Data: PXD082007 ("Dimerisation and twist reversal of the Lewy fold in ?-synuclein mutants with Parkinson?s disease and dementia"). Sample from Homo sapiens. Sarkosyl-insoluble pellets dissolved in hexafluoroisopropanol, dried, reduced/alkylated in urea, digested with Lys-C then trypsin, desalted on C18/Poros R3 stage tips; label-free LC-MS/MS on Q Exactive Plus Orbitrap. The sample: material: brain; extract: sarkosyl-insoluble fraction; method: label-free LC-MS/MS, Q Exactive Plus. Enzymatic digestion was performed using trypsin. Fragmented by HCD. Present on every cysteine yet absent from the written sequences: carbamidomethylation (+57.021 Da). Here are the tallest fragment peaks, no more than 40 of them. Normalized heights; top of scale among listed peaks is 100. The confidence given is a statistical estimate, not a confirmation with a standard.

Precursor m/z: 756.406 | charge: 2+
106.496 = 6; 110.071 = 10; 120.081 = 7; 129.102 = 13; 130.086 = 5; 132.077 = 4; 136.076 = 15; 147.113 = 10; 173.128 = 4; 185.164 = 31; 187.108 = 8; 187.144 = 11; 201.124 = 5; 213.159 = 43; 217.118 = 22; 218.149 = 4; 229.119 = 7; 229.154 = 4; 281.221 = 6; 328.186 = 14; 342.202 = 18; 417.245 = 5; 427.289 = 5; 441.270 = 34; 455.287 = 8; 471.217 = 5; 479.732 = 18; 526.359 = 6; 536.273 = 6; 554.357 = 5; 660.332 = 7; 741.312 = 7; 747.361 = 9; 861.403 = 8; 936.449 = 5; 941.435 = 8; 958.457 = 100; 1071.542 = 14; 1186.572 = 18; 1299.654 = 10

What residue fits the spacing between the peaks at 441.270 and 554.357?
The gap equals 113.087 and corresponds to leucine or isoleucine (L/I), which has a residue mass of 113.084.

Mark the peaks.
129.10,y(1)-H2O
130.09,y(1)-NH3
147.11,y(1)
185.16,a(2)
201.12,y(2)-NH3
213.16,b(2)
218.15,y(2)
229.12,internal-LD
342.20,internal-LLD
417.25,y(4)
441.27,b(4)
455.29,internal-LLDL
471.22,y(10)-NH3++
479.73,y(10)++
526.36,a(5)
536.27,y(11)++
554.36,b(5)
660.33,y(7)
747.36,y(8)
861.40,y(9)
941.44,y(10)-NH3
958.46,y(10)
1071.54,y(11)
1186.57,y(12)
1299.65,y(13)

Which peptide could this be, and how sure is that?
VLLDLPNSGGEAQAK (very high)

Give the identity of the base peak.
The signal at m/z 958.457 corresponds to y(10), namely the last 10 residues (PNSGGEAQAK), charge 1+.

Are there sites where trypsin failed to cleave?
None were missed.

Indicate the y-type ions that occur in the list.
y1, y2, y4, y7, y8, y9, y10, y11, y12 and y13.

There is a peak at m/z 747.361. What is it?
The annotation at m/z 747.361 is y(8), which stands for the last 8 residues (SGGEAQAK), charge 1+.